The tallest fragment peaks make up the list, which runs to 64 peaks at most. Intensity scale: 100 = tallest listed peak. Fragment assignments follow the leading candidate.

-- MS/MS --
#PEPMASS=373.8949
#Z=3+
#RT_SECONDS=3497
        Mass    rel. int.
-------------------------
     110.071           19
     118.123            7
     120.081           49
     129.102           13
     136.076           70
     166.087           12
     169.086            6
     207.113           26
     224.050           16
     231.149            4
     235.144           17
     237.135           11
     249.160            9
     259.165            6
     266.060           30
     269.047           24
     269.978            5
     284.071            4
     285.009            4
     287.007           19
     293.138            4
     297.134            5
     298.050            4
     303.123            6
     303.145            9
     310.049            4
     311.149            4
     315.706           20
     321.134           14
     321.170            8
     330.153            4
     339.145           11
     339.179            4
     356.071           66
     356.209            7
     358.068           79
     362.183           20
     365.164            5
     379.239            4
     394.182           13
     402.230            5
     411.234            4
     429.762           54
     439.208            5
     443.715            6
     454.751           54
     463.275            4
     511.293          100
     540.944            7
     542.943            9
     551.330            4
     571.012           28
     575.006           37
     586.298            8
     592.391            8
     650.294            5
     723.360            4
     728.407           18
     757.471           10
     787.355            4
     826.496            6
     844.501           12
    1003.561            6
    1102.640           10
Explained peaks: {"imm(F)": 120.081, "y7": 844.501, "y1": 166.087, "y6": 757.471, "b7": 826.496, "y6^2": 379.239}
Possible sequences:
- KFSPRPLKF, 0.90
Precursor mass error: +2.5 ppm
Matched intensity: 9%
Bond coverage: 4 of 8
Organism: Homo sapiens
Observed mass: 1118.663 Da

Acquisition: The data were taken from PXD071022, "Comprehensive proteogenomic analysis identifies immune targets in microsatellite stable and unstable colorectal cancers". Sample organism: Homo sapiens. Conditions of this sample: material: primary tumor tissue (colon); clinical group: mucinous adenocarcinoma; extract: HLA class I peptides (W6/32 immunoprecipitation). Proteolytic digestion was not part of the sample preparation. The experiment used Orbitrap Ascend as its mass spectrometer.